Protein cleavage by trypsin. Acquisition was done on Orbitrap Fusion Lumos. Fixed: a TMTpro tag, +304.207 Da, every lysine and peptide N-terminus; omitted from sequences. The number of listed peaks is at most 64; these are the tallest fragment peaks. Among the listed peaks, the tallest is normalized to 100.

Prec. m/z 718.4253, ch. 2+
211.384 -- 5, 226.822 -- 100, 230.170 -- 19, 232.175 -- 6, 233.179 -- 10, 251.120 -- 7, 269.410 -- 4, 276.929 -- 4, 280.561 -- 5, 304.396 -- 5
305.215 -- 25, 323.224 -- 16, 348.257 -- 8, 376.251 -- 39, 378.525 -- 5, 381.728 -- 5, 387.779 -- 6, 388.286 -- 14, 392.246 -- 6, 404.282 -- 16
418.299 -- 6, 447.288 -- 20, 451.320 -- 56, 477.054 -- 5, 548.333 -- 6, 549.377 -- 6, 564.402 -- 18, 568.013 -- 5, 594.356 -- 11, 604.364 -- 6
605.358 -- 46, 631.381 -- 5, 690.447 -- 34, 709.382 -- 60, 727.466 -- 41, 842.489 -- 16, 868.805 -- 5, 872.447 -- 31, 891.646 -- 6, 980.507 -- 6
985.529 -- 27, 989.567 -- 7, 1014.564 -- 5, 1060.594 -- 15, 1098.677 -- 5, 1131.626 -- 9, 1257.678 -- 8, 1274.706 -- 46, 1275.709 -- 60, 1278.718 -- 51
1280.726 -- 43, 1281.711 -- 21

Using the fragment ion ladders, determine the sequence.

A neutral mass of 1434.836 Da follows from the precursor at m/z 718.4253 with charge 2+.

The y series is read from the C-terminus and starts from water plus a proton (19.018):
y1 451.320: +432.302 = K(+304.21)
y2 564.402: +113.082 = L/I
y3 727.466: +163.064 = Y
y4 842.489: +115.023 = D
y5 989.567: +147.078 = F
y6 1060.594: +71.027 = A
Step from the last y ion to MH+: 375.25 = A with the terminal +304.21

b ladder as read from the N-terminus, with a proton (1.007) as the base:
b1 376.251: +375.244 = A with the terminal +304.21
b2 447.288: +71.037 = A
b3 594.356: +147.068 = F
b4 709.382: +115.026 = D
b5 872.447: +163.065 = Y
b6 985.529: +113.082 = L/I
From: last b ion; to: whole peptide (MH+ - H2O); difference: 432.30 = K(+304.21)

For the matched peptide, AAFDYLK, the calculated mass is 1434.837 Da. These steps cannot tell L from I.

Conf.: 99%
Matched peaks: tag ion 305.215, a1 348.257, b1 376.251, b2 447.288, y1 451.320, y2 564.402, b3 594.356, b4 709.382, y3 727.466, y4 842.489, b5 872.447, b6 985.529, y5 989.567, y6 1060.594